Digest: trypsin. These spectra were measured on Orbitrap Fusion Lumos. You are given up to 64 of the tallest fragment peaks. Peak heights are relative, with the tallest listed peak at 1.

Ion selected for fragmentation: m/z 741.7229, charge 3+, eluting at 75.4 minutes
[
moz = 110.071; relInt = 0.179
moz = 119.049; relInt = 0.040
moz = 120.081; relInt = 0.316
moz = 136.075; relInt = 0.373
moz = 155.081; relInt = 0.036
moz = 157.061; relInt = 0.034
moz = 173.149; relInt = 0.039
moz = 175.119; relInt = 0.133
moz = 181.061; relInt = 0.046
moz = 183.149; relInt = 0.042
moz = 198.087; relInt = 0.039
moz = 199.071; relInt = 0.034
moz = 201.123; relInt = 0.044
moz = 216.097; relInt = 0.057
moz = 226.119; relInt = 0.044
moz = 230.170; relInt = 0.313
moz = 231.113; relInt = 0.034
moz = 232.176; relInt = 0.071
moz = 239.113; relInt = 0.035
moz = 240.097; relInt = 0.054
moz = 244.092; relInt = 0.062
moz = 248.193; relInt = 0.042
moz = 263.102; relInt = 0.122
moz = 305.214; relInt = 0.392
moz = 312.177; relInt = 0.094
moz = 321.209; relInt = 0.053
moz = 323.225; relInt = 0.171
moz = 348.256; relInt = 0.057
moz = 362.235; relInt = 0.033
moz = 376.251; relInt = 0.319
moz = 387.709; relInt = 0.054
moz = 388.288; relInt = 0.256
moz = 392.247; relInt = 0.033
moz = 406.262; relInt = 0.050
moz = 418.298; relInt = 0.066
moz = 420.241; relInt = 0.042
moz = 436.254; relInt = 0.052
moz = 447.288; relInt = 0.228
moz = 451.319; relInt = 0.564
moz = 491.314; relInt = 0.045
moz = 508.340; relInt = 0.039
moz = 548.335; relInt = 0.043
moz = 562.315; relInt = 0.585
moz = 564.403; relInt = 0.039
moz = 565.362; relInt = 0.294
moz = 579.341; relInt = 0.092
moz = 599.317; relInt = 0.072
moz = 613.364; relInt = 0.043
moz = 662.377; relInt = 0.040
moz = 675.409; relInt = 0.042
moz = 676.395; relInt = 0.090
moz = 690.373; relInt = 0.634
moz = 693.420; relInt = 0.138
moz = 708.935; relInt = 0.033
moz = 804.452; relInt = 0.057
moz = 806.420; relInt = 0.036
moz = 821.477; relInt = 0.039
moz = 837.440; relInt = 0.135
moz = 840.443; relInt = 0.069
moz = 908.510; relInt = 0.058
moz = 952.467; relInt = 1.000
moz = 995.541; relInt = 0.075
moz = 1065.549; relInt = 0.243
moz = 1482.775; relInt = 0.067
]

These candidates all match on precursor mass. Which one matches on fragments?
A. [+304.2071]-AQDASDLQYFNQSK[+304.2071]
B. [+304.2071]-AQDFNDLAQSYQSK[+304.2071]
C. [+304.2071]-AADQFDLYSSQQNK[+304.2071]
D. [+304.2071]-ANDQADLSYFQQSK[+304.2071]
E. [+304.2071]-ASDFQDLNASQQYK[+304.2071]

Answer: C
Matched b and y ions per candidate: 3 for A, 2 for B, 13 for C, 2 for D and 2 for E.

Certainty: 0.99
Interpreted peaks:
imm. F 120.081
imm. Y 136.075
SQ-H2O internal 198.087
SQ internal 216.097
DQ internal 244.092
FD internal 263.102
tag ion 305.214
a1 348.256
b1 376.251
b2 447.288
y1 451.319
y2-NH3 548.335
b3 562.315
y2 565.362
a4 662.377
y3-H2O 675.409
y3-NH3 676.395
b4 690.373
y3 693.420
y4-NH3 804.452
y4 821.477
b5 837.440
y5 908.510
b6 952.467
y6 995.541
b7 1065.549